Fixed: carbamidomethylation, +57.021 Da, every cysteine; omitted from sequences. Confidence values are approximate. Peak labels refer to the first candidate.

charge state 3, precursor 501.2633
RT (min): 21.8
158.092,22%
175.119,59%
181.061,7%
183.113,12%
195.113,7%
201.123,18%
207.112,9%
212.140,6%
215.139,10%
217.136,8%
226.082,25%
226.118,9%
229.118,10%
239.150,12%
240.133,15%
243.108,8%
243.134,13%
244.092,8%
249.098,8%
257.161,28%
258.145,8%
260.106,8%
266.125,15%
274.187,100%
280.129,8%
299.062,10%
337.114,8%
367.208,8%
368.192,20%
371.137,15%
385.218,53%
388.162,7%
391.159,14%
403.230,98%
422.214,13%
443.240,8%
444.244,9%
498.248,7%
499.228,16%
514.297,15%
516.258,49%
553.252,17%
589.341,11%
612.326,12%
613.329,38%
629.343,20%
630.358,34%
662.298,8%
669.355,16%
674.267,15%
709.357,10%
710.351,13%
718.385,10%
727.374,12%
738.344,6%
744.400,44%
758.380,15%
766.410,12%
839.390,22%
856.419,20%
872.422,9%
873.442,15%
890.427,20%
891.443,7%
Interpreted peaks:
y(1) 175.119
y(2) 274.187
y(3) 403.230
y(5) 630.358
y(6) 744.400
y(7) 873.442
b(2) 257.161
b(3) 385.218
b(4) 516.258
b(5) 629.343
b(6) 758.380
b(7) 872.422
y(1)-NH3 158.092
y(5)-NH3 613.329
y(6)-NH3 727.374
y(7)-NH3 856.419
b(2)-H2O 239.150
b(2)-NH3 240.133
b(3)-H2O 367.208
b(3)-NH3 368.192
b(4)-H2O 498.248
b(4)-NH3 499.228
internal-VE-CO 201.123
internal-LE-CO 215.139
internal-EN-H2O 226.082
internal-VE 229.118
internal-NQ 243.108
internal-LE 243.134
internal-EN 244.092
internal-QM 260.106
internal-QQM 388.162
Assignment: KQQMLENQVEVR
How sure: 0.99
Runners-up: none
PTMs: none | Elemental formula: C62H108N20O21S | Calculated mass: 1500.7719 Da | Mass error: -2.5 ppm | Explained intensity: 69% | Bond coverage: 9 of 11 | Precursor neutral mass: 1500.768 Da | Order not fixed by the main ion series: K1-Q2, Q8-V9
Probable co-eluting peptide: HQGVMVGMGQKDSYVGDEAQSKR/5 at m/z 502.24, with b(2) 266.125, b(4) 422.214, b(5) 553.252, y(5) 589.341, y(6) 718.385, y(8) 890.427

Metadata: Sample details: organism: Carassius carassius. Proteolytic enzyme: trypsin. The instrument was Q Exactive.